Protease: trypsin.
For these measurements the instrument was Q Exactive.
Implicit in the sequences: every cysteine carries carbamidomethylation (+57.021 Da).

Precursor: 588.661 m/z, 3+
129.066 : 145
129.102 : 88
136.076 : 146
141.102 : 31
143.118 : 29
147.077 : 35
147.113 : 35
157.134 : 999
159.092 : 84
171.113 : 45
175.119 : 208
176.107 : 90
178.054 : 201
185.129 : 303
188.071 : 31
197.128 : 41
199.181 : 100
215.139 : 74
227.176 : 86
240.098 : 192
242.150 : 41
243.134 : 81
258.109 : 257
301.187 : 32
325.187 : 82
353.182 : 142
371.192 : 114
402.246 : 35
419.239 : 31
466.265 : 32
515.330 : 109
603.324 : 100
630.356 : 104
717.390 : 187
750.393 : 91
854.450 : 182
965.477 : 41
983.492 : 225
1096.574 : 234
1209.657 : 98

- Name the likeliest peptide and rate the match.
  AIEQIILEHSDILNR (prob. 0.99)

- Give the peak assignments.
  157.134 is a2, 175.119 is y1, 185.129 is b2, 199.181 is II-CO internal, 215.139 is IE-CO internal, 227.176 is II internal, 240.098 is EQ-H2O internal, 242.150 is QI internal, 243.134 is IE internal, 258.109 is EQ internal, 353.182 is IEQ-H2O internal, 371.192 is IEQ internal, 402.246 is y3, 515.330 is y4, 630.356 is y5, 717.390 is y6, 854.450 is y7, 965.477 is y8-H2O, 983.492 is y8, 1096.574 is y9, 1209.657 is y10

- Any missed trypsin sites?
  None.

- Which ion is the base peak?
  At m/z 157.134: a2, corresponding to the first 2 residues (AI), charge 1+, minus CO.

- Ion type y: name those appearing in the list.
  y1, y3, y4, y5, y6, y7, y8, y9 and y10.

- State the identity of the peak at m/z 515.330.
  That's y4 at m/z 515.330, in other words the last 4 residues (ILNR), charge 1+.